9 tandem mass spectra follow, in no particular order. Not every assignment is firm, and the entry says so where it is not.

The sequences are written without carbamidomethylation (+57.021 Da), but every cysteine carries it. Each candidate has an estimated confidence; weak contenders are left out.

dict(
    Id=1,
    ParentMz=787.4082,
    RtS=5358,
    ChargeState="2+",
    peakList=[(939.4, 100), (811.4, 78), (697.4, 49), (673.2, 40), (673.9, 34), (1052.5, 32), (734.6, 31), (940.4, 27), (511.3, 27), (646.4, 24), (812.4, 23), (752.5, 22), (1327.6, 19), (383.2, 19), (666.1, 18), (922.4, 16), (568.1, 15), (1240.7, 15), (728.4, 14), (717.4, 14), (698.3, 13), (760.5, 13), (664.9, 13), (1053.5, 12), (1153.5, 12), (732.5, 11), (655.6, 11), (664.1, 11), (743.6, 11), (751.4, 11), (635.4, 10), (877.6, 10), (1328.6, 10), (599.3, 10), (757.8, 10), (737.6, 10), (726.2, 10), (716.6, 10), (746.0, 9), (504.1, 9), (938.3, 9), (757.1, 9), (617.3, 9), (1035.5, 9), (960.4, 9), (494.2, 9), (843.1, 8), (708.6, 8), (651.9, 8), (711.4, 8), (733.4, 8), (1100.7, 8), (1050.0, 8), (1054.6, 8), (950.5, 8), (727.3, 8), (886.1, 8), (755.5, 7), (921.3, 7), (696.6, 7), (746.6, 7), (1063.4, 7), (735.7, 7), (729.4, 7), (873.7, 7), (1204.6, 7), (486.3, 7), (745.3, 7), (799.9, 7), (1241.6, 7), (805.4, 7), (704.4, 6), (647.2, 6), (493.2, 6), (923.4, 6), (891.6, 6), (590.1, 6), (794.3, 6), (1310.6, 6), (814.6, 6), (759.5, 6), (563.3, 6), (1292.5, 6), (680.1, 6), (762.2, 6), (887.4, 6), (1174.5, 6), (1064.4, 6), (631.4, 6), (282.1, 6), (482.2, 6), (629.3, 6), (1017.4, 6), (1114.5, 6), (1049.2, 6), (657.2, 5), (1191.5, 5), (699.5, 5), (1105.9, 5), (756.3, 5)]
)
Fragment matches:
m/z 282.1: y2 +TR(+6)
m/z 383.2: y3 +T
m/z 511.3: y4 +Q
m/z 697.4: y5 +W
m/z 811.4: y6 +N
m/z 939.4: y7 +Q
m/z 1052.5: y8 +L
m/z 1153.5: y9 +T
m/z 1240.7: y10 +S
m/z 1327.6: y11 +S
m/z 635.4: b6
m/z 1063.4: b9 +QNW
m/z 1191.5: b10 +Q
m/z 1292.5: b11 +T
m/z 493.2: y4-H2O
m/z 794.3: y6-NH3
m/z 922.4: y7-NH3
m/z 1310.6: y11-NH3
m/z 617.3: b6-H2O
m/z 745.3: b7-H2O
m/z 1174.5: b10-NH3
m/z 494.2: a5 or y4-NH3
m/z 1035.5: y8-NH3 or a9
m/z 698.3: y5 M+1
m/z 812.4: y6 M+1
m/z 923.4: y7-NH3 M+1
m/z 940.4: y7 M+1
m/z 1053.5: y8 M+1
m/z 1064.4: b9 M+1
m/z 1241.6: y10 M+1
m/z 1328.6: y11 M+1
First choice: VFSSTLQNWQTTR(+6)
Estimated confidence: confident, 99%
Calculated mass: 1572.7992 Da | Bonds covered: 10 of 12 | Source protein: Exportin-T (XPOT, O43592) | Protein positions: 430-442 | Observed mass: 1572.802 Da

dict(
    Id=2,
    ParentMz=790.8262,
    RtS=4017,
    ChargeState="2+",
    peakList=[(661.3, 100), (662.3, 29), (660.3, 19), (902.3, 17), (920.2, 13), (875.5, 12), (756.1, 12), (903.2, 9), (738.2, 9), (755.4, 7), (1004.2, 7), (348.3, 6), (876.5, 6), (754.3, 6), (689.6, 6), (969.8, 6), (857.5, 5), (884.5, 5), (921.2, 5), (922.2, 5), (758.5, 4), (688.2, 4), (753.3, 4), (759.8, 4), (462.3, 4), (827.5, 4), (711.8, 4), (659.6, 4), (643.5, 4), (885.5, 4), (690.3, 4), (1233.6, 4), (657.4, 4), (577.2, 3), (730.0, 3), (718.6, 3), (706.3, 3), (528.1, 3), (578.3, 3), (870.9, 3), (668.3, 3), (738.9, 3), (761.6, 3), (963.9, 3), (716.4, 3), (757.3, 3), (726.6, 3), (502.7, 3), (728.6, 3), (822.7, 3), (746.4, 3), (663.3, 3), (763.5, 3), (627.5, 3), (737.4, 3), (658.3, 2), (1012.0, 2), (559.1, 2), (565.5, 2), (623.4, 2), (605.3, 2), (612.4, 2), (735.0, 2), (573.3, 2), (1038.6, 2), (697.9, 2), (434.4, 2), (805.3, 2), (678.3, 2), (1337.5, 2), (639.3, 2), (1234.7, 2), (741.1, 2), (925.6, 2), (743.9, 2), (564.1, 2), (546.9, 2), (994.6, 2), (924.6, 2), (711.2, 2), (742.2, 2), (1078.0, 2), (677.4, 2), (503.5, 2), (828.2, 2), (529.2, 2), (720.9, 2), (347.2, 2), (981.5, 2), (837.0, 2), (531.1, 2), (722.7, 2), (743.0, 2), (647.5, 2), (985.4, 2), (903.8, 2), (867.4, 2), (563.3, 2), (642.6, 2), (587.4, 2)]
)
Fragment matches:
m/z 348.3: y2 +YR(+10)
m/z 564.1: y4 +SE
m/z 661.3: y5 +P
m/z 875.5: y7 +TI
m/z 347.2: b3 +CGE
m/z 577.2: b5 +DD
m/z 706.3: b6 +E
m/z 920.2: b8 +TI
m/z 1233.6: b11 +PSE
m/z 857.5: y7-H2O
m/z 559.1: b5-H2O
m/z 688.2: b6-H2O
m/z 902.3: b8-H2O
m/z 662.3: y5 M+1
m/z 876.5: y7 M+1
m/z 903.2: b8-H2O M+1
m/z 921.2: b8 M+1
First choice: CGEDDETIPSEYR(+10)
Estimated confidence: confident, 99%
Calculated mass: 1579.6336 Da | Bonds covered: 6 of 12 | Source protein: Calpastatin (CAST, P20810) | Protein positions: 328-340 | Observed mass: 1579.638 Da

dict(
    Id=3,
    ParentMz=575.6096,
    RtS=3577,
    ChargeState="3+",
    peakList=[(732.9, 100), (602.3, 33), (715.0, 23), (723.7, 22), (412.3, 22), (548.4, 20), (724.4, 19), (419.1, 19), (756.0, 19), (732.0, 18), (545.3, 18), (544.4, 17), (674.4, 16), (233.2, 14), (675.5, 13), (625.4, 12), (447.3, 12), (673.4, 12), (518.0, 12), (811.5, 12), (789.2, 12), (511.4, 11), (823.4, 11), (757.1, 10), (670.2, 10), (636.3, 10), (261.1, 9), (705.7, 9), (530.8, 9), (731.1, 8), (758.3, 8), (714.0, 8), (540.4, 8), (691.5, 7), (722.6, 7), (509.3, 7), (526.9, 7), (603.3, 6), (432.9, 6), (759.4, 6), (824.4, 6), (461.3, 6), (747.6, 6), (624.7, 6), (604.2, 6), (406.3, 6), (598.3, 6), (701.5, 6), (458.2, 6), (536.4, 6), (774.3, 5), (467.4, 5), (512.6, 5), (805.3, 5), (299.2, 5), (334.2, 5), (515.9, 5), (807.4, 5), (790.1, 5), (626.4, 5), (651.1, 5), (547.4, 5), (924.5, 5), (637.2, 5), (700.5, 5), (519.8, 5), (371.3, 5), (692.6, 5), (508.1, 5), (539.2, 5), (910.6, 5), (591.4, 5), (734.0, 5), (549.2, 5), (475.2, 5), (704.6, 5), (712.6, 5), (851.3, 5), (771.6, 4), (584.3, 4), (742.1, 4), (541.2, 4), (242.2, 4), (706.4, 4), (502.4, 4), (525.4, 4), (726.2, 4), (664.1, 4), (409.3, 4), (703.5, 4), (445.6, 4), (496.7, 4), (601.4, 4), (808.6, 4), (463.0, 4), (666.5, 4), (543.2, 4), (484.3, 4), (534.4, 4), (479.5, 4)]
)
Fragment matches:
m/z 371.3: y3 +SVR(+10)
m/z 458.2: y4 +S
m/z 545.3: y5 +S
m/z 602.3: y6 +G
m/z 673.4: y7 +A
m/z 774.3: y8 +T
m/z 732.9: y14 2+
m/z 261.1: b2 +FL
m/z 701.5: b6
m/z 518.0: b9-H2O 2+
m/z 233.2: a2
m/z 603.3: y6 M+1
First choice: FLDTSHYSTAGSSSVR(+10)
Estimated confidence: confident, 99%
Calculated mass: 1723.8041 Da | Bonds covered: 8 of 15 | Source protein: Exocyst complex component 4 (EXOC4, Q96A65) | Protein positions: 241-256 | Observed mass: 1723.807 Da

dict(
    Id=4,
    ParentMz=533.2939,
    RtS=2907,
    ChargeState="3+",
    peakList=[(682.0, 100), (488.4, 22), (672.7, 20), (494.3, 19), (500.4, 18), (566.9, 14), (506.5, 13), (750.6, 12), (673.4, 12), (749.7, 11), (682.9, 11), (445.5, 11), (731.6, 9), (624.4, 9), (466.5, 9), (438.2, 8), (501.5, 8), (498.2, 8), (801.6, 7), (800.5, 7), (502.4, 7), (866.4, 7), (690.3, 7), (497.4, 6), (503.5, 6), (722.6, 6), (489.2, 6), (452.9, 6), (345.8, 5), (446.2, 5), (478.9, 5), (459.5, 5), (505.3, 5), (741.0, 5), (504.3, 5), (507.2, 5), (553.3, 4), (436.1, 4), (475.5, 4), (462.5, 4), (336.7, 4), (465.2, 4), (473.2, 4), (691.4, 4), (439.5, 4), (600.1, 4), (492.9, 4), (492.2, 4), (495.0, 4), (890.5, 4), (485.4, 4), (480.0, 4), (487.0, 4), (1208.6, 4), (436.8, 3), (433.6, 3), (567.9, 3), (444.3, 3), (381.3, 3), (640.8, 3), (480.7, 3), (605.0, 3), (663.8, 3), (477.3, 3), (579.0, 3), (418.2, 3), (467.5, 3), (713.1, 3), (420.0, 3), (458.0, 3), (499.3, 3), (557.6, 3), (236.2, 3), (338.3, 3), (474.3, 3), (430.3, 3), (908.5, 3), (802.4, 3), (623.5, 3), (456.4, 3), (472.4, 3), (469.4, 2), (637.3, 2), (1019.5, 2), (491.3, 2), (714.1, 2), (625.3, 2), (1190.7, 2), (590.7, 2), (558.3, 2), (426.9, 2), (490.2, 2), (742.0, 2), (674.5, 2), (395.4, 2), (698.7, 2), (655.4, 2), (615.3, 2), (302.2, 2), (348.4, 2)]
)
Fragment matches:
m/z 302.2: y2 +FK(+8)
m/z 438.2: y3 +K(+8)
m/z 553.3: y4 +D
m/z 1019.5: y8
m/z 566.9: y9 2+ +I
m/z 624.4: y10 2+ +D
m/z 682.0: y11 2+ +D
m/z 749.7: y12 2+ +K(+8)
m/z 500.4: y12 3+
m/z 236.2: b2 +VK(+8)
m/z 908.5: b8
m/z 445.5: y7 2+ or b8-H2O 2+
First choice: VK(+8)DDIESLHDK(+8)FK(+8)
Estimated confidence: confident, 99%
Calculated mass: 1596.8574 Da | Bonds covered: 9 of 12 | Source protein: Cytoplasmic dynein 1 heavy chain 1 (DYNC1H1, Q14204) | Protein positions: 612-624 | Observed mass: 1596.860 Da

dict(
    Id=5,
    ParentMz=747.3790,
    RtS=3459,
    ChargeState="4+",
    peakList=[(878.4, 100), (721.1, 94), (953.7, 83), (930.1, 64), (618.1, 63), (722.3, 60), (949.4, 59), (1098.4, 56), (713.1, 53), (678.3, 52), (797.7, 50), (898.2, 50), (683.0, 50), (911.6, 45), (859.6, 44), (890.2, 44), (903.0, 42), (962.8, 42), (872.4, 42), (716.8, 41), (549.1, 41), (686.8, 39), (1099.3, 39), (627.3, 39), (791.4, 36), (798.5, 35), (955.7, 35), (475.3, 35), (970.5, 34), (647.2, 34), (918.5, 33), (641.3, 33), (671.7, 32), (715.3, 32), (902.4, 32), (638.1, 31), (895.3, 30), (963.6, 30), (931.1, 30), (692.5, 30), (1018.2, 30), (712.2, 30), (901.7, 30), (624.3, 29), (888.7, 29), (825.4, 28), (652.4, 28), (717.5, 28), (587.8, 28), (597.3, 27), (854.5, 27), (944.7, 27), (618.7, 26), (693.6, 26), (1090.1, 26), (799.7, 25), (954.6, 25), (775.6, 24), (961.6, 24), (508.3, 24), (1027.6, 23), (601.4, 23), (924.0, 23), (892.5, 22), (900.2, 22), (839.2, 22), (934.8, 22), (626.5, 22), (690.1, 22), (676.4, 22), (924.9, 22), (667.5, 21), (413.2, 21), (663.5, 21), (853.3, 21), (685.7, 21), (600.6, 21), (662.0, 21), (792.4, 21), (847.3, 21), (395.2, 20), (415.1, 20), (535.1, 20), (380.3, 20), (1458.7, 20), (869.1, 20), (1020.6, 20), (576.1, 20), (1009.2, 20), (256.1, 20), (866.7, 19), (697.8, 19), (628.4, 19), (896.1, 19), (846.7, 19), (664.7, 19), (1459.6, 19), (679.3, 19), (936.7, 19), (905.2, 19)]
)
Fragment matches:
m/z 413.2: y3 +EEK(+8)
m/z 549.1: y4 +K(+8)
m/z 678.3: y5 +E
m/z 791.4: y6 +L
m/z 892.5: y7 +T
m/z 949.4: y8 +G
m/z 1458.7: y13
m/z 797.7: y14 2+ +K(+8)
m/z 847.3: y15 2+ +V
m/z 898.2: y16 2+ +T
m/z 878.4: y24 3+
m/z 930.1: y26 3+ +GV
m/z 256.1: b3 +TPG
m/z 647.2: b13 2+
m/z 962.8: y17 2+ or y27 3+
m/z 1098.4: y20 2+ or b22 2+
m/z 679.3: y5 M+1
m/z 1459.6: y13 M+1
First choice: TPGVGK(+8)EDAAEETVK(+8)PGPEEGTLEK(+8)EEK(+8)
Estimated confidence: fairly confident, 90%
Calculated mass: 2985.4972 Da | Bonds covered: 13 of 27 | Source protein: Microtubule-associated protein 1A (MAP1A, P78559) | Protein positions: 1036-1063 | Observed mass: 2985.487 Da

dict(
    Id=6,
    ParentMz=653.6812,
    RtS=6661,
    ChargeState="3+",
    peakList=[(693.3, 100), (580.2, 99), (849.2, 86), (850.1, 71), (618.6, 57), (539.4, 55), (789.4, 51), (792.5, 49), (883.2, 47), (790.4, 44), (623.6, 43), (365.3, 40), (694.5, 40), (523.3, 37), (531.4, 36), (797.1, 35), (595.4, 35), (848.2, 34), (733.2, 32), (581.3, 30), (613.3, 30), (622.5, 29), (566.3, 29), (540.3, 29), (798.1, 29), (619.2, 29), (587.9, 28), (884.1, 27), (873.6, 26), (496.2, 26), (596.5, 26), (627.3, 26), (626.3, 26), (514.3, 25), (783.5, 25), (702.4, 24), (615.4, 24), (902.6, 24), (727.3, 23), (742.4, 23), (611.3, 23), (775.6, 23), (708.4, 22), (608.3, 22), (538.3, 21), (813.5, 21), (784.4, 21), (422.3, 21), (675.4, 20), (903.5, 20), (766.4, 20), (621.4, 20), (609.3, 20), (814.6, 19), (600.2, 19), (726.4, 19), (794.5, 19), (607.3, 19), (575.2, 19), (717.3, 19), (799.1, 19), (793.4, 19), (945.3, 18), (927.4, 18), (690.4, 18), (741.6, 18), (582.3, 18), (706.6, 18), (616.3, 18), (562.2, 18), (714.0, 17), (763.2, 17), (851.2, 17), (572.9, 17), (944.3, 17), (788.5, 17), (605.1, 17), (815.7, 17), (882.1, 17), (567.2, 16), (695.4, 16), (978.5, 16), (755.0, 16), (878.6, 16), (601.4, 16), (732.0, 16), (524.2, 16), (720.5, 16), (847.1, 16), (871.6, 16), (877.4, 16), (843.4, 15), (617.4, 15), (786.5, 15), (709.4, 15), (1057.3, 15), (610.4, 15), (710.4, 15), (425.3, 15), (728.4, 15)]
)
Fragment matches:
m/z 365.3: y3 +PLK(+8)
m/z 615.4: y5 +HI
m/z 702.4: y6 +S
m/z 789.4: y7 +S
m/z 902.6: y8 +L
m/z 883.2: y15 2+
m/z 611.3: b6
m/z 944.3: b8 +WF
m/z 1057.3: b9 +L
m/z 741.6: b13 2+
m/z 797.1: y13 2+ or b7
First choice: GHATDEWFLLSSHIPLK(+8)
Estimated confidence: leaning, 80%
Observed mass: 1958.022 Da

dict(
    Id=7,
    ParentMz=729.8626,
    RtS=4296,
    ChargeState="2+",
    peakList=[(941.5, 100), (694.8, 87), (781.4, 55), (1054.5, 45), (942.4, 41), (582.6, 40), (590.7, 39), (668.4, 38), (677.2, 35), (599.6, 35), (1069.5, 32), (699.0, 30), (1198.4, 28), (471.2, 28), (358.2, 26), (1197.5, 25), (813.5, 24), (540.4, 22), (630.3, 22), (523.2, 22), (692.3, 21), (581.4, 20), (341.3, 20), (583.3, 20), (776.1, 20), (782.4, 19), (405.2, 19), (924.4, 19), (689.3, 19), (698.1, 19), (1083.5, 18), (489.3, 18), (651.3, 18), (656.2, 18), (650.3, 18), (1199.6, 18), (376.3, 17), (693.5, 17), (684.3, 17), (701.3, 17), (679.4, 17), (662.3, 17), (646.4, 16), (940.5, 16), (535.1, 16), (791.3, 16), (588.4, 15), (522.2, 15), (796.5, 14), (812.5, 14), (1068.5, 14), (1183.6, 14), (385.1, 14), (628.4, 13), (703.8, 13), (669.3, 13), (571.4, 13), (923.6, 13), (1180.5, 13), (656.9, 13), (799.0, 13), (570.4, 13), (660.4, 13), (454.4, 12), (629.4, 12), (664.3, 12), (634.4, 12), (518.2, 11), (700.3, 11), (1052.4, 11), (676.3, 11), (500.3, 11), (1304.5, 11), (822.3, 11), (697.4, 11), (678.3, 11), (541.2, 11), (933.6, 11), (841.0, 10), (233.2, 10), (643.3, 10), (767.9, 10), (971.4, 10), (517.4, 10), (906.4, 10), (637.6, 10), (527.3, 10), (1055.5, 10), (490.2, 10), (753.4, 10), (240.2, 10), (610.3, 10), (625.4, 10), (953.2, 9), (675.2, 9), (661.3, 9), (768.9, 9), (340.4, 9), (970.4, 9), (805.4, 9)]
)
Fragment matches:
m/z 540.4: y4
m/z 668.4: y5 +Q
m/z 781.4: y6 +L
m/z 941.5: y7 +C
m/z 471.2: y7 2+
m/z 1054.5: y8 +L
m/z 405.2: b3 +FEQ
m/z 518.2: b4 +L
m/z 791.3: b6 +CL
m/z 1304.5: b10
m/z 651.3: y5-NH3
m/z 924.4: y7-NH3
m/z 500.3: b4-H2O
m/z 541.2: y4 M+1
m/z 669.3: y5 M+1
m/z 782.4: y6 M+1
m/z 942.4: y7 M+1
m/z 1055.5: y8 M+1
First choice: FEQLCLQQQEK(+8)
Estimated confidence: confident, 99%
Calculated mass: 1457.7064 Da | Bonds covered: 6 of 10 | Source protein: Microtubule-actin cross-linking factor 1, isoforms 1/2/3/4/5 (MACF1, Q9UPN3) | Protein positions: 4202-4212 | Observed mass: 1457.711 Da

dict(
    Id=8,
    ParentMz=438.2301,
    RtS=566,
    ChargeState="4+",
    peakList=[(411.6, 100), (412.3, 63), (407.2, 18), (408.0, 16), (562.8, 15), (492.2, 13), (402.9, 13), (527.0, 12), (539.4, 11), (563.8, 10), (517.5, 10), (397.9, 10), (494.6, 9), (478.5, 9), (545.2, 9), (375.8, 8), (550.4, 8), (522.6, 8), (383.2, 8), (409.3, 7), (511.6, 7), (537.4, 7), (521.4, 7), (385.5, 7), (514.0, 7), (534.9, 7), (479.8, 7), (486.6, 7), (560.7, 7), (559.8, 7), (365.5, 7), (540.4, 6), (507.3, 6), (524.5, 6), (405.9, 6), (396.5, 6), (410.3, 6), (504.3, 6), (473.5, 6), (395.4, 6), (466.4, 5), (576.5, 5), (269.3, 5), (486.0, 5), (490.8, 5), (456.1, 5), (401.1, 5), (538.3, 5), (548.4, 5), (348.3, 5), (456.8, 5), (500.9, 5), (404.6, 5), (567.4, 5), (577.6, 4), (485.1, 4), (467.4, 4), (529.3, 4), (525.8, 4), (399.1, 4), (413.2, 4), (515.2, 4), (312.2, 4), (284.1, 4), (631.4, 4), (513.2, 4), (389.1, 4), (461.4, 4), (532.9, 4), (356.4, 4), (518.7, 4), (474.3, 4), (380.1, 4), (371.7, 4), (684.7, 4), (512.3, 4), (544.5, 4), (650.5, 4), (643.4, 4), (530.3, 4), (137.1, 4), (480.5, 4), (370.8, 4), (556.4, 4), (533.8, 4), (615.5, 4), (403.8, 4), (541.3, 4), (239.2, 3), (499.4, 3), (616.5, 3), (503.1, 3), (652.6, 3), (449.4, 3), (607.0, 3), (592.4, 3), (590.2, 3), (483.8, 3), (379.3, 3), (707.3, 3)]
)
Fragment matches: no assignments
First choice: unassigned
Observed mass: 1748.891 Da

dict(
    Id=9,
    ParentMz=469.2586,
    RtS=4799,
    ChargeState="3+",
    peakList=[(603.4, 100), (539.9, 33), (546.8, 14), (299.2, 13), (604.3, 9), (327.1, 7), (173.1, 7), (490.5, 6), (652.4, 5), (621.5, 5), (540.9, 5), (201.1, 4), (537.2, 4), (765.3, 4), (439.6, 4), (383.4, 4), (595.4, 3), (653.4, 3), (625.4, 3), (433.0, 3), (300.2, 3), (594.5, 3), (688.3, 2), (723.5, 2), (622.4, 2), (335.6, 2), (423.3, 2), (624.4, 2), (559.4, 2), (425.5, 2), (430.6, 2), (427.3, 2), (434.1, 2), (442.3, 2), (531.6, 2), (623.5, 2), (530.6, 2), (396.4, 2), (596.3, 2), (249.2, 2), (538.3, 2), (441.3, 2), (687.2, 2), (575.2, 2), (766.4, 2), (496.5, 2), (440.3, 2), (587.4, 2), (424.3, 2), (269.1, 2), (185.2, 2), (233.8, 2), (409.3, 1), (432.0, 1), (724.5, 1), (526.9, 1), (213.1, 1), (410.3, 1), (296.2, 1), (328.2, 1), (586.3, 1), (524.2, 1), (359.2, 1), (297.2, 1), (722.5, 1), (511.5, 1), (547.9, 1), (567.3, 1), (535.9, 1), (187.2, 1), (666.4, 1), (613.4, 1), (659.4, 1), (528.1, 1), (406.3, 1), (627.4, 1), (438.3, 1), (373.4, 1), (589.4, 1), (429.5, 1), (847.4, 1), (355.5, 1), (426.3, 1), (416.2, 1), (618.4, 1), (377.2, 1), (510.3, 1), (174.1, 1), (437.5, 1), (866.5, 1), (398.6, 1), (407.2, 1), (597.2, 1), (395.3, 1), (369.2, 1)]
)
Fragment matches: no assignments
First choice: none found
Observed mass: 1404.754 Da

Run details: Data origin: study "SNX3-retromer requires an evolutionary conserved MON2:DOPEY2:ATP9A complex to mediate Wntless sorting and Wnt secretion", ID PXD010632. The biological source of the sample is Homo sapiens. SILAC-labelled (light/medium/heavy) RPE-1 cells lysed in NP40 buffer; GFP nanotrap immunoisolation; pooled beads eluted in LDS buffer; SDS-PAGE separation; LC-MS/MS on LTQ Orbitrap Velos. The digestion used trypsin. Acquisition: CID on LTQ Orbitrap Velos. Expect fragment mass errors of up to 0.5 m/z.